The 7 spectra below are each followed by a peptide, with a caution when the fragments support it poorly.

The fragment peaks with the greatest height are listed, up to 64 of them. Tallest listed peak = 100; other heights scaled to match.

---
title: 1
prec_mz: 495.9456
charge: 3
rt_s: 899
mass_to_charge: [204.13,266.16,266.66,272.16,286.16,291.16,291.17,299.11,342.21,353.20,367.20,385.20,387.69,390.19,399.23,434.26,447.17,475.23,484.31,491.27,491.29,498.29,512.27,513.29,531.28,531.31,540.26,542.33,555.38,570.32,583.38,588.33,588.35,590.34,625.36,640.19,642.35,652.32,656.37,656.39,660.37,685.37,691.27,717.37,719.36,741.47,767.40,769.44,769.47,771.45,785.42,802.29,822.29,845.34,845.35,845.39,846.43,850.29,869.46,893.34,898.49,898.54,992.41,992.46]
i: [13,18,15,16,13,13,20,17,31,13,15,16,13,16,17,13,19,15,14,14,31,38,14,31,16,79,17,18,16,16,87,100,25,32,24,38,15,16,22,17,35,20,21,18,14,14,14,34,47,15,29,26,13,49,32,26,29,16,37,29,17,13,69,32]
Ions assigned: no ion series assigned
Peptide: unidentified
Measured neutral mass: 1484.815 Da

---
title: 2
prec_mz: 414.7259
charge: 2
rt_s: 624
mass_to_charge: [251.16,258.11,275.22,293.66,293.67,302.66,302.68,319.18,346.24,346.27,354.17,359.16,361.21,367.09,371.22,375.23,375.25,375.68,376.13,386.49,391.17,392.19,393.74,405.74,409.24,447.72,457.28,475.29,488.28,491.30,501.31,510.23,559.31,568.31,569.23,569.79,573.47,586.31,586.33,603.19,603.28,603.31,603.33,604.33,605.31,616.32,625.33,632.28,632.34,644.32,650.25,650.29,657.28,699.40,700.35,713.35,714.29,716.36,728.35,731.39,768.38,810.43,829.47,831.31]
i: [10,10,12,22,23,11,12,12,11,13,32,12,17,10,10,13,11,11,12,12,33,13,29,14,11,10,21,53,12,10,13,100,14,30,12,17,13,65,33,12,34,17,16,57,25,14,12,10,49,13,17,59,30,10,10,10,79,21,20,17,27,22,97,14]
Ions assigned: y3 = 346.24, y4 = 475.29, y5 = 586.31, y5 2+ = 293.67, y6 = 699.40, b3 = 354.17, y4-H2O = 457.28, y5-H2O = 568.31
Peptide: ELE(-h2o)EAKK [moderate]; or E(-h2o)LEEAKK [very weak]; or ELEE(-h2o)AKK [very weak]
These differ only in where the modification sits.
Measured neutral mass: 827.437 Da

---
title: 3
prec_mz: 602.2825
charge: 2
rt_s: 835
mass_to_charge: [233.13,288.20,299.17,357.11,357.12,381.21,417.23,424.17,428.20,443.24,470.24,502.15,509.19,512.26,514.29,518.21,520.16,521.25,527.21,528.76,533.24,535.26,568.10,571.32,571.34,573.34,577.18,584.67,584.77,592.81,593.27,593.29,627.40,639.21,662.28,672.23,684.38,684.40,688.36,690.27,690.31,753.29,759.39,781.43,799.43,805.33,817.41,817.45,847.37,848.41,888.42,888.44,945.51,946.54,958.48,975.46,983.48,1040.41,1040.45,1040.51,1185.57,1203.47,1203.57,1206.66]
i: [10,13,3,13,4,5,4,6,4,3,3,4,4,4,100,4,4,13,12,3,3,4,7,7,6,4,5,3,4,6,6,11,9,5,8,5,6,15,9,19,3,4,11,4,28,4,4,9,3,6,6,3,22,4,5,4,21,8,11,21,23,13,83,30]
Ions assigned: y2 = 288.20, y4 = 514.29, y6 = 684.40, y7 = 799.43, y9 = 983.48, y10 = 1040.51, b5 = 520.16, b6 = 577.18, b7 = 690.27, y7-H2O = 781.43, b5-H2O = 502.15, a7 = 662.28, parent-H2O 2+ = 593.27, internal-GSD(-h2o)D = 357.11
Peptide: YGSD(-h2o)DGLPELR [weak]; or YGS(-h2o)DDGLPELR [weak]
These differ only in where the modification sits.
Measured neutral mass: 1202.550 Da

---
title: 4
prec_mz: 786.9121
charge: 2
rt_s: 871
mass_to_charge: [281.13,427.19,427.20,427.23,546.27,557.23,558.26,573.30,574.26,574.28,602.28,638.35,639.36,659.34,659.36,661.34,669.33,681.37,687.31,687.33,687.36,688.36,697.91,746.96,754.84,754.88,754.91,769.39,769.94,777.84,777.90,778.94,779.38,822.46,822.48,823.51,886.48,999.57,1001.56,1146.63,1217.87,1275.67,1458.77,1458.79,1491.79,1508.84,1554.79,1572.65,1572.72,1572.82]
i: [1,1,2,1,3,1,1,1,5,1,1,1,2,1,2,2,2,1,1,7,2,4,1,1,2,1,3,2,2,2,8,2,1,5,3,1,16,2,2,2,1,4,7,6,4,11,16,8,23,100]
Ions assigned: y5 = 661.34, y7 = 886.48, y8 = 999.57, y9 = 1146.63, y12 2+ = 681.37, y13 = 1458.77, b5 = 427.20, b6 = 574.26, b7 = 687.33, y4-H2O = 546.27, y7-CH4SO = 822.48, b3-H2O = 281.13, b6-NH3 = 557.23, b7-H2O = 669.33, a7 = 659.36, parent-H2O 2+ = 777.90, parent = 1572.82, internal-PSGAFI = 573.30
Peptide: NPSGAFIPKPM(ox)LER [strong]
Modifications: oxidation on M11; Chemical formula: C70H113N19O20S; Backbone bonds with an ion: 6 of 13; Measured neutral mass: 1571.810 Da

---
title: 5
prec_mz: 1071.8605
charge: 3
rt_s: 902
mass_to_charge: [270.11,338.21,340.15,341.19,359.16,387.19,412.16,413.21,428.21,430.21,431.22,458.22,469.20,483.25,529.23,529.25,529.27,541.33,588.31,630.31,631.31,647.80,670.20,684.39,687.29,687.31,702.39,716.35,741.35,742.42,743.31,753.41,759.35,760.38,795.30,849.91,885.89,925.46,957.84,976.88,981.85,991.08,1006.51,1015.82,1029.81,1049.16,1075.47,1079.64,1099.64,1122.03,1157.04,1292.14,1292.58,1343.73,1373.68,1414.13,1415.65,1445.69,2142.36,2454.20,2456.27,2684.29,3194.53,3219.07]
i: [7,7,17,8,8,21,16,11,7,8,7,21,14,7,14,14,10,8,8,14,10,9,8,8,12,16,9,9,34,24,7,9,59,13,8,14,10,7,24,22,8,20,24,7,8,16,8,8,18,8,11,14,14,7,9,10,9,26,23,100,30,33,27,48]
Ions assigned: y7 = 702.39, y14 = 1373.68, y26 = 2454.20, y27 2+ = 1292.14, y28 = 2684.29, b4 = 387.19, b5 = 458.22, b6 = 529.27, b7 = 630.31, b8 = 759.35, b3-H2O = 270.11, b8-H2O = 741.35
Peptide: ATDVAATEPEVAAEEAAAAAPETTATAGDSKPAK picked at isotope +1 [weak]
Measured neutral mass: 3212.560 Da (M+1 peak)

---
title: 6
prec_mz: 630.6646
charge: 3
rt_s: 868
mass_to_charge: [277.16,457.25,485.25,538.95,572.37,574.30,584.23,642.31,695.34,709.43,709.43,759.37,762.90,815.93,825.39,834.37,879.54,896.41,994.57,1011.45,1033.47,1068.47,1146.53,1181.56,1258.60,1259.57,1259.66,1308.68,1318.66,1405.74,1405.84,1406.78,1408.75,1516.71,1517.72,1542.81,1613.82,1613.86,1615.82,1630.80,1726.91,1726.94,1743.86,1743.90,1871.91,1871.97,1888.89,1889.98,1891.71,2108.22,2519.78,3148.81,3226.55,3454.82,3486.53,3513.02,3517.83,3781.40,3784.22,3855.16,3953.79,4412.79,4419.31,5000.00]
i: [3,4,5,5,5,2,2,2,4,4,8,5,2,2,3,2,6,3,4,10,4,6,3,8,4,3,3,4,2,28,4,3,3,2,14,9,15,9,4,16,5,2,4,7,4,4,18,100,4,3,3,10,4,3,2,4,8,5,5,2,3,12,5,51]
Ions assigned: y5 = 572.37, y6 = 709.43, y8 = 879.54, y9 = 994.57, y12 = 1308.68, y13 = 1405.74, y14 = 1542.81, y15 = 1613.82, y16 = 1726.91, b2 = 277.16, b4 = 485.25, b7 = 825.39, b8 = 896.41, b9 = 1011.45, b10 = 1068.47, b11 = 1181.56, b13 2+ = 695.34, b14 = 1517.72, b14 2+ = 759.37, b15 = 1630.80, b16 = 1743.86, y14-H2O 2+ = 762.90, a4 = 457.25, parent = 1889.98, internal-PNEADG = 584.23
Peptide: YIAHPNEADGLHAQLLK [very strong]
Modifications: none; Chemical formula: C85H132N24O25; Backbone bonds with an ion: 15 of 16; Measured neutral mass: 1888.972 Da

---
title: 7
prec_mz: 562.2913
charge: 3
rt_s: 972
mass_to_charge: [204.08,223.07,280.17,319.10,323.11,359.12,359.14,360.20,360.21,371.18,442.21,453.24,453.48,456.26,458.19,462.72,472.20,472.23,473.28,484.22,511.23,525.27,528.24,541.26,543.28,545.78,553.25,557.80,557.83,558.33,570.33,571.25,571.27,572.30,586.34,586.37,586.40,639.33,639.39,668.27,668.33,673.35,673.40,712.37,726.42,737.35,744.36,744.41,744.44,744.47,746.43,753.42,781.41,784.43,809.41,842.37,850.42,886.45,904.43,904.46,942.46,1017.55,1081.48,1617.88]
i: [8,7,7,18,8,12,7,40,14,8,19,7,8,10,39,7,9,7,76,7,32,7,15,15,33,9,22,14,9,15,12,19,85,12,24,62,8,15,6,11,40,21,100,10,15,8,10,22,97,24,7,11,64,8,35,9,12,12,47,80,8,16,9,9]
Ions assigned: y3 = 360.20, y4 = 473.28, y5 = 586.37, y6 = 673.40, y7 = 744.44, y8 = 904.46, y9 = 1017.55, y10 2+ = 557.80, b4 = 458.19, b5 = 571.27, b6 = 668.33, b7 = 781.41, y7-H2O = 726.42, y8-H2O = 886.45, a5 = 543.28, internal-Q(deam)DN = 359.12, internal-PIC(cam)A = 442.21, internal-Q(deam)DNI = 472.20
Peptide: VQ(deam)DNIPIC(cam)ASIIGQR [weak]; or VQDN(deam)IPIC(cam)ASIIGQR [very weak]
These differ only in where the modification sits.
Measured neutral mass: 1683.852 Da

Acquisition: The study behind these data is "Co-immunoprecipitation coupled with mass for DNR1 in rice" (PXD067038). Source organism: Oryza sativa. The study seeks protein interactors of DNR1, a rice factor regulating nitrogen use efficiency. DNR1-Flag was immunoprecipitated from transgenic rice lines and co-purified proteins were identified by mass spectrometry. Anti-Flag co-immunoprecipitation from ZH11/pAct::DNR1-Flag rice extract, 3xFlag peptide elution, SDS-PAGE, in-gel trypsin digestion; nanoLC (UltiMate 3000) Q-Exactive HF-X DDA, Mascot search. Sample details: strain: Zhonghua 11; genotype: pAct::DNR1-Flag transgenic; treatment: anti-Flag co-immunoprecipitation of DNR1-Flag; extract: anti-Flag immunoprecipitate, gel band. The peptides come from proteins digested with trypsin. The data were collected using CID fragmentation.